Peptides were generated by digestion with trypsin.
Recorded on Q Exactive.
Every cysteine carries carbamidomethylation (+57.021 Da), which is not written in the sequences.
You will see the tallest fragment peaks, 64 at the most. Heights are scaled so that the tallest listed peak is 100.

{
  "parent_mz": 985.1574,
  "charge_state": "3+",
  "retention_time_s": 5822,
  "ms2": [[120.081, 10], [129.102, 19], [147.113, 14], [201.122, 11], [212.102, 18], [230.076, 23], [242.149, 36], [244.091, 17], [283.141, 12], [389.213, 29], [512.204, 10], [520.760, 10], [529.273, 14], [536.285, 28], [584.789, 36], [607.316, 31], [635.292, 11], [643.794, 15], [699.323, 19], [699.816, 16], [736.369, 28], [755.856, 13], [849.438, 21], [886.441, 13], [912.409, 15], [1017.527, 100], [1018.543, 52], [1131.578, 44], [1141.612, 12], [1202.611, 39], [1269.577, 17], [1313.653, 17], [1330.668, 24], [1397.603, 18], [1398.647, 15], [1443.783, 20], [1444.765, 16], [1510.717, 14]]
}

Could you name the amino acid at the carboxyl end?
K = lysine.

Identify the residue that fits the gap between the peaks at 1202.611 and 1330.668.
The gap is 128.057, which matches glutamine (Q), residue mass 128.059.

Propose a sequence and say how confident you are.
DNPNANKGTLEDQIIQANPALEAFGNAK
Match confidence: 99%

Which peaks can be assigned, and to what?
147.113 → y1
389.213 → y4
536.285 → y5
607.316 → y6
736.369 → y7
849.438 → y8
1017.527 → y10
1131.578 → y11
1202.611 → y12
1330.668 → y13
1443.783 → y14
230.076 → b2
512.204 → b5
912.409 → b9
1269.577 → b12
635.292 → b12²⁺
1397.603 → b13
699.323 → b13²⁺
1510.717 → b14
755.856 → b14²⁺
129.102 → y1-H2O
201.122 → y2-NH3
1313.653 → y13-NH3
212.102 → int(NP)
242.149 → int(QI)
244.091 → int(DQ)
283.141 → int(PNA)
120.081 → immonium F

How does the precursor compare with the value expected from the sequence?
The computed m/z is 985.1599; the error is therefore -2.5 ppm.

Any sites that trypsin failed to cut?
1 skipped, after K7.

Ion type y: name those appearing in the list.
y1, y4, y5, y6, y7, y8, y10, y11, y12, y13 and y14.